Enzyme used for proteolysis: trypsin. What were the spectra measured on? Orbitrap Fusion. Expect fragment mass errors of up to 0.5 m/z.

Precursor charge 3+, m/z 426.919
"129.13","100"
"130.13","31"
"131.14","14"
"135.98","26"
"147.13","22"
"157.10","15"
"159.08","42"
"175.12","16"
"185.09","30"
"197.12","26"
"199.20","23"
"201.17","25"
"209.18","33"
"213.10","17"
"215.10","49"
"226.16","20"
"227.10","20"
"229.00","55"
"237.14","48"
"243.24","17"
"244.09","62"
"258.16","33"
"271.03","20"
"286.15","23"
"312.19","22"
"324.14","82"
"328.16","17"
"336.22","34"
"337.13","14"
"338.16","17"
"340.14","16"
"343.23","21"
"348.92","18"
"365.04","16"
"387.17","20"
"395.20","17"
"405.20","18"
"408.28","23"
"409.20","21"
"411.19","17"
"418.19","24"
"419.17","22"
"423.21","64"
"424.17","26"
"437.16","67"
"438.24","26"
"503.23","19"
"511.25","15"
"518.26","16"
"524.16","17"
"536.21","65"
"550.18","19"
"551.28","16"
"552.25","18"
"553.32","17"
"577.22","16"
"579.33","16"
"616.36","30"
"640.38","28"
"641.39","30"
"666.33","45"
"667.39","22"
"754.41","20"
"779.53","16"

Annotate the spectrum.
147.13 y1 +K, 244.09 y2 +P, 343.23 y3 +V, 579.33 y5 +VH, 666.33 y6 +S, 779.53 y7 +I, 511.25 y9^2+ +EI, 159.08 b2 +TG, 258.16 b3 +V, 387.17 b4 +E, 518.26 b10^2+, 129.13 y1-18, 226.16 y2-18, 667.39 y6 isotope

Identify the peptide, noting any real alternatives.
TGVEIISVHVPK (confident)

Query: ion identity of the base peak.
At m/z 129.13: y1-18, corresponding to the last residue (K), charge 1+ after loss of water.